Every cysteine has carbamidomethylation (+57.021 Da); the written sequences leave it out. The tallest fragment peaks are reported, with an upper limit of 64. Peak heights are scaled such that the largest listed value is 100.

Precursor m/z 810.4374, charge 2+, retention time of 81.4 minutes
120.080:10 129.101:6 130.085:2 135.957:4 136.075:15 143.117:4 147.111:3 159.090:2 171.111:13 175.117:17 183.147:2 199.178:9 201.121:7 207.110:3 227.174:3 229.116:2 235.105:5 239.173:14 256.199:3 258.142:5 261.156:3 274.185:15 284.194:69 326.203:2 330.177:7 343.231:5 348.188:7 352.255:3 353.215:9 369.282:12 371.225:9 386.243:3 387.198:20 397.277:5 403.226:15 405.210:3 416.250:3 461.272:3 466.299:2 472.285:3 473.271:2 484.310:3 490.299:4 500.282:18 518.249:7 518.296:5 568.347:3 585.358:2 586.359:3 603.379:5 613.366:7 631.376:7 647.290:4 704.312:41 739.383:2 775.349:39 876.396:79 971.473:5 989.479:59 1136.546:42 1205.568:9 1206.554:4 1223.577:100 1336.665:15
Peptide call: LGLISFLTAGEDEVR
ID confidence: 0.99
Modified residues: none
Chemical formula: C72H118N18O24
Calculated mass: 1618.8566 Da
Matched intensity: 82%
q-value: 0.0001
Annotation: y(11)+ (1223.577) | y(8)+ (876.396) | b(3)+ (284.194) | y(9)+ (989.479) | y(10)+ (1136.546) | y(6)+ (704.312) | y(7)+ (775.349) | y(1)+ (175.117) | y(3)+ (403.226) | y(2)+ (274.185) | y(12)+ (1336.665) | b(2)+ (171.111) | a(4)+ (369.282) | immonium F (120.080) | y(11)-H2O+ (1205.568) | int(GLIS) (371.225) | int(LI-CO) (199.178) | int(ISF) (348.188) | int(ISF-H2O) (330.177) | b(6)-H2O+ (613.366) | b(6)+ (631.376) | int(IS) (201.121) | y(4)+ (518.249) | a(6)+ (603.379) | b(4)+ (397.277) | int(SF) (235.105) | y(9)-H2O+ (971.473) | y(5)+ (647.290) | y(11)-NH3+ (1206.554) | a(2)+ (143.117) | int(LI) (227.174) | int(LISF) (461.272) | b(5)+ (484.310) | int(SF-CO) (207.110) | a(3)+ (256.199) | int(FL) (261.156) | int(EV) (229.116) | b(5)-H2O+ (466.299)

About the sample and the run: The sample under study is from Moorella thermoacetica ATCC 39073. Recorded for this sample: strain: ATCC 39073; material: spores; treatment: sporulation at 55 °C; medium: meat liver agar; extract: total spore protein extract. Protease for the digest: trypsin. Run on Exactive Plus, fragmented with HCD.